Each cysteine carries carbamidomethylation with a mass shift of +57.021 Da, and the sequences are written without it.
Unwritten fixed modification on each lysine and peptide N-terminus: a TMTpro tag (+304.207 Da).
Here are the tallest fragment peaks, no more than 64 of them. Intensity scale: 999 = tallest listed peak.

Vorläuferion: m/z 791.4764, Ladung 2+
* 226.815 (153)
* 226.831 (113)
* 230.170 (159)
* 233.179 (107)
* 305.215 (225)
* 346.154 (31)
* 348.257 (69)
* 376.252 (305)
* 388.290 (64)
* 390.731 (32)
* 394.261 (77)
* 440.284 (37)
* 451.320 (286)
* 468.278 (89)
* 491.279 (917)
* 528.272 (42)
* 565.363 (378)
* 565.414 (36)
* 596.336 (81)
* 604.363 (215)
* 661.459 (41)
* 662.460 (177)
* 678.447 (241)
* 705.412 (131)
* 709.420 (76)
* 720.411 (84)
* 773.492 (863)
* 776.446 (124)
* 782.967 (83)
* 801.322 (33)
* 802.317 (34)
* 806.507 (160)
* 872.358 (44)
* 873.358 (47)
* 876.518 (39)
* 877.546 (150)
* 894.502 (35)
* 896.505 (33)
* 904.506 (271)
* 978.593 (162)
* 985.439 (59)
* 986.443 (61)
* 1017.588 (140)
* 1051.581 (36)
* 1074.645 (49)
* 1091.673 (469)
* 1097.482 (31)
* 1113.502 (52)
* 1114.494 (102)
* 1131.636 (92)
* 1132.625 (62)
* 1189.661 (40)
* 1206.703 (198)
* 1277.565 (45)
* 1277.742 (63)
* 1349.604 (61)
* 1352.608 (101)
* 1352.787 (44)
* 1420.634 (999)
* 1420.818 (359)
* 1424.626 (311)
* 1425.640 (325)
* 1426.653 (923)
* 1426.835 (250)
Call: AN(deam)LTAQINK (prob. 0.99)
PTMs: deamidation on N2 | Elemental formula: C57[13C]14H122N14[15N]4O21 | Calculated monoisotopic mass: 1580.9383 Da | Precursor error: -0.0 ppm | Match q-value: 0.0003 | Precursor neutral mass: 1580.938 Da | Residues whose order the peaks leave open: none
Fragment assignments:
305.215  whole tag
348.257  a1
376.252  b1
451.320  y1
491.279  b2
565.363  y2
604.363  b3
678.447  y3
705.412  b4
776.446  b5
782.967  parent-NH3++
806.507  y4
877.546  y5
904.506  b6
978.593  y6
1017.588  b7
1074.645  y7-NH3
1091.673  y7
1131.636  b8
1206.703  y8

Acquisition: The proteins underwent trypsin digestion. Instrument = Orbitrap Fusion Lumos.